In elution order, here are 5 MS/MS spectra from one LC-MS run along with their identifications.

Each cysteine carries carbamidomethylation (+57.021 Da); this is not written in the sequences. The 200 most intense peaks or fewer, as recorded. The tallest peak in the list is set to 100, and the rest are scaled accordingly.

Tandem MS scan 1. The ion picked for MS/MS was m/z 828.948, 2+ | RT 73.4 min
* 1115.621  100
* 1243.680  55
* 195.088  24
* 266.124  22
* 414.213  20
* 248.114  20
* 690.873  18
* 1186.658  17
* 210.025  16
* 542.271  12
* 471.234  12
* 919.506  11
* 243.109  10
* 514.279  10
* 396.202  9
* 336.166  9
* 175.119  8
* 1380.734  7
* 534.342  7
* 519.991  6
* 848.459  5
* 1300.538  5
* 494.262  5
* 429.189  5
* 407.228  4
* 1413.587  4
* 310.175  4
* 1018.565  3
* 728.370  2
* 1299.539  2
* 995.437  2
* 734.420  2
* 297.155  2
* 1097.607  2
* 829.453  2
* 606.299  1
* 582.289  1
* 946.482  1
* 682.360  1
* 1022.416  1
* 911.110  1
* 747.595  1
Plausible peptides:
1. YIHGAPVANAEVFLR: very high, 99%
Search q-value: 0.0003 | Source protein: Complement C5 isoform X1 (c5, A0A1S3PRG9) | Residues: 254-268 | Residues the ladder does not order: Y1-I2, A10-E11, V12-L14
Peaks accounted for: y10 1115.621 | y12 1243.680 | int HG 195.088 | int HGA 266.124 | b3 414.213 | y13++ 690.873 | y11 1186.658 | b5 542.271 | b4 471.234 | y8 919.506 | a5 514.279 | b3-H2O 396.202 | y1 175.119 | y13 1380.734 | y4 534.342 | y7 848.459 | y9 1018.565 | y6 734.420 | y10-H2O 1097.607 | int PVANAE 582.289 | y13-NH3++ 682.360

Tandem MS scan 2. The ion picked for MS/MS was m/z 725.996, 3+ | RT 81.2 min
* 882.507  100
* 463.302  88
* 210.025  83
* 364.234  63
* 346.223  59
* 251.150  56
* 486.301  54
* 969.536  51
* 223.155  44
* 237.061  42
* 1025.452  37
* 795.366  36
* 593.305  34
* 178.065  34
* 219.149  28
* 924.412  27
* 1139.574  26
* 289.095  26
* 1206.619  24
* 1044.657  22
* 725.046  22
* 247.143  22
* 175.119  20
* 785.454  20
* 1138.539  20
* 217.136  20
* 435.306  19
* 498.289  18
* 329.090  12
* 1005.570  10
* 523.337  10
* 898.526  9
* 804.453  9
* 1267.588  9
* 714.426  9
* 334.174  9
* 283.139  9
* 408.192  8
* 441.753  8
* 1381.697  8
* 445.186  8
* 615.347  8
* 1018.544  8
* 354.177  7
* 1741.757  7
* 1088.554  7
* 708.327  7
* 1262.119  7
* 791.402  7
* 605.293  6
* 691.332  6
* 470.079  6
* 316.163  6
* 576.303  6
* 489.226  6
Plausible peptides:
1. CQGVMGYLELTESDGKTCK: very high, 99%
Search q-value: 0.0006 | Source protein: Ribonuclease-like 3 (LOC106604501, A0A1S3RS25) | Residues: 47-65 | Residues the ladder does not order: C1-Q2, G3-V4, M5-L8, G15-K16, T17-K19
Peaks accounted for: y9 1025.452 | y7 795.366 | y5 593.305 | y8 924.412 | b2 289.095 | y10 1138.539 | b3-NH3 329.090 | y11 1267.588 | y3 408.192 | b4 445.186 | y6 708.327

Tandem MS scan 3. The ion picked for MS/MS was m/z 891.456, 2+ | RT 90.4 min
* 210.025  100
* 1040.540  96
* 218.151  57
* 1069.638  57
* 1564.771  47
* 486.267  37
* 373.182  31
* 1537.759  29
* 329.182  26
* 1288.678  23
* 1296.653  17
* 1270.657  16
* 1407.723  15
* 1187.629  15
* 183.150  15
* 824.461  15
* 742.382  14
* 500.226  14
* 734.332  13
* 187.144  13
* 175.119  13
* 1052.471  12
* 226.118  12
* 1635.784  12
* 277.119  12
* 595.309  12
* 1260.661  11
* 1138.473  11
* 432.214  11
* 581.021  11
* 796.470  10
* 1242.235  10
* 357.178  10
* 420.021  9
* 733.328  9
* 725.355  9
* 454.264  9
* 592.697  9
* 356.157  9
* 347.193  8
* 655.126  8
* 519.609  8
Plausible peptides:
1. SERIPQLTDFTFEAK: very high, 99%
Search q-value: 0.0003 | Source protein: Complement C3 (LOC106569365, A0A1S3LZ12) | Residues: 1308-1322 | Residues the ladder does not order: S1-R3, P5-L7, T8-D9
Peaks accounted for: b9 1040.540 | y2 218.151 | b13 1564.771 | b4 486.267 | b3 373.182 | y3-H2O 329.182 | b11 1288.678 | y11 1296.653 | b11-H2O 1270.657 | b10 1187.629 | b7 824.461 | y6 742.382 | int PQ 226.118 | b14 1635.784 | int FE 277.119 | y5 595.309 | a11 1260.661 | a7 796.470 | y6-NH3 725.355 | b3-NH3 356.157 | y3 347.193

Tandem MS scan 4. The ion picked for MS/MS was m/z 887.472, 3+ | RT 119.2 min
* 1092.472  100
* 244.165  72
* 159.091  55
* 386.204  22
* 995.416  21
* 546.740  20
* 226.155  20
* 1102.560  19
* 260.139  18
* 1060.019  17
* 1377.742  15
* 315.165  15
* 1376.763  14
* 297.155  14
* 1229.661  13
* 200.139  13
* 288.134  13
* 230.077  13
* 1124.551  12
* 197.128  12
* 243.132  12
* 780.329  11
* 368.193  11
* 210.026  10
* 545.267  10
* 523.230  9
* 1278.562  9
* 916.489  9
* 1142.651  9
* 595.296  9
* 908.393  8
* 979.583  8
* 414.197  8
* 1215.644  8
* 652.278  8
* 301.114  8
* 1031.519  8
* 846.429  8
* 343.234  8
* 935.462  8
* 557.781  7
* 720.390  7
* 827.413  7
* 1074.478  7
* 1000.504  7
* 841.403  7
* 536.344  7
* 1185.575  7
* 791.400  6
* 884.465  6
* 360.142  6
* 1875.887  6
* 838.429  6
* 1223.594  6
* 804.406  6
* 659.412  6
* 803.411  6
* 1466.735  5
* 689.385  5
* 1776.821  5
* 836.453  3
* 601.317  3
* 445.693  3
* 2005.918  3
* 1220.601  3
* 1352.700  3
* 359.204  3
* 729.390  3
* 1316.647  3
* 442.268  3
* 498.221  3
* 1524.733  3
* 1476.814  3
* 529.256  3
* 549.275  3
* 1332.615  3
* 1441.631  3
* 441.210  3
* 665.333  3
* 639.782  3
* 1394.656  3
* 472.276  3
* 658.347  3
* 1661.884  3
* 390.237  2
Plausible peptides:
1. TWKELANGVDAVFSYSDKIYIIK: very high, 99%
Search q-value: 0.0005 | Source protein: Hemopexin (hpxb, A0A1S3MVQ2) | Residues: 294-316 | Residues the ladder does not order: T1-W2, K3-E4, N7-V9, S16-I19, Y20-K23
Peaks accounted for: immonium W 159.091 | a2 260.139 | y11 1376.763 | y10 1229.661 | b2 288.134 | b4 545.267 | y9 1142.651 | y8 979.583 | b10++ 557.781 | b15++ 841.403 | y4 536.344 | b11 1185.575 | b6 729.390 | int KELA 442.268 | b10-NH3++ 549.275 | b5 658.347 | y14 1661.884 | int IYI 390.237

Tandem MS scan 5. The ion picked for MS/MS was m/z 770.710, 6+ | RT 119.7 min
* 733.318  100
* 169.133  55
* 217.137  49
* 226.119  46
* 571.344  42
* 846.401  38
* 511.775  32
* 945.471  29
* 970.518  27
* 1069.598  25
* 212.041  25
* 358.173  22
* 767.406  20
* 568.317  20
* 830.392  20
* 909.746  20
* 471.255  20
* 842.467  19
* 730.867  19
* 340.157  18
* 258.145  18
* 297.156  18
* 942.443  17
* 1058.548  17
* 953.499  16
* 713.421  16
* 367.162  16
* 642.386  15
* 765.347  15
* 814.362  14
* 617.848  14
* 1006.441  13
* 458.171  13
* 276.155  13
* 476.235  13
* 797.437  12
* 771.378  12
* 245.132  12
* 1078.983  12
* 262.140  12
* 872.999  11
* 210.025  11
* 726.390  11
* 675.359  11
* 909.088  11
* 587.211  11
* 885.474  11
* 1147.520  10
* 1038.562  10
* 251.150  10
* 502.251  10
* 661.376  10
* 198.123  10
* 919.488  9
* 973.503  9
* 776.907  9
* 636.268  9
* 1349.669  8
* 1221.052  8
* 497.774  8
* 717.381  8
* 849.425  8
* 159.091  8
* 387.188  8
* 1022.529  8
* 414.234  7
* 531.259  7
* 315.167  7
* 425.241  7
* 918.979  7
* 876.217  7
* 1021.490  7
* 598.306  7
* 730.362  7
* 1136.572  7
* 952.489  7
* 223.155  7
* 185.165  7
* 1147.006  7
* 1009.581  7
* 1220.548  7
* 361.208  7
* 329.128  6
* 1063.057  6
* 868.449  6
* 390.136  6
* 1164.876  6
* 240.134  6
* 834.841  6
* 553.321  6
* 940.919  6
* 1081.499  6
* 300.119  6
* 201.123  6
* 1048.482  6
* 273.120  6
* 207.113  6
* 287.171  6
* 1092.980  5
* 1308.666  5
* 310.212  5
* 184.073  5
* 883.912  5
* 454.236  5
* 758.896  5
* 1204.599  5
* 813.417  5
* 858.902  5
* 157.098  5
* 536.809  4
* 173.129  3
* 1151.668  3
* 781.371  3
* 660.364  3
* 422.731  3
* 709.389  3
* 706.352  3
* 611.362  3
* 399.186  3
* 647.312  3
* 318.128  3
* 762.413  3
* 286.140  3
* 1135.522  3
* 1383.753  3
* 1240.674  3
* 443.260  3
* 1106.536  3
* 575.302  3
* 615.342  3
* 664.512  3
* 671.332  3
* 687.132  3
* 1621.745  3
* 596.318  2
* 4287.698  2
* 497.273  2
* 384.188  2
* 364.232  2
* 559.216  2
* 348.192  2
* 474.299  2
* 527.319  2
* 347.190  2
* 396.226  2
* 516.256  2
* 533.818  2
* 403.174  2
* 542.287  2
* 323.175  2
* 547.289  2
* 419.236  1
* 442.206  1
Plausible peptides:
1. IMPQASFLQLHIVSETVADVFHDCCKDQPGHLVLPCAEEK: high, 90%
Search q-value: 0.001 | Source protein: Albumin 2-like (LOC106570911, A0A1S3M7K5) | Residues: 436-475 | Residues the ladder does not order: I1-M2, P3-V17, A18-V20, H22-Q28, P29-G30, A37-E38, E39-K40
Peaks accounted for: y6 733.318 | a2 217.137 | y7 846.401 | y8 945.471 | y13-NH3++ 730.867 | y2-H2O 258.145 | int PQA 297.156 | y9 1058.548 | y6++ 367.162 | int PCAE 458.171 | y2 276.155 | y4 476.235 | b2 245.132 | y12++ 675.359 | y23+++ 909.088 | int PCAEE 587.211 | y5 636.268 | y12 1349.669 | y20++ isotope 1221.052 | y3-H2O 387.188 | int PQASF 531.259 | y10++ 598.306 | y13-H2O++ 730.362 | y19++ 1147.006 | y20++ 1220.548 | int PCA 329.128 | int SET-H2O 300.119 | int VLP 310.212 | int SET 318.128 | int VAD 286.140 | int PQAS 384.188 | int LHI 364.232 | int SFL 348.192

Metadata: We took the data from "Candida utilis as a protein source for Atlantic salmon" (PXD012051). The sample analysed here came from Salmo salar. Experimental condition: material: blood plasma. The enzyme used for digestion was trypsin. Measured on Q Exactive.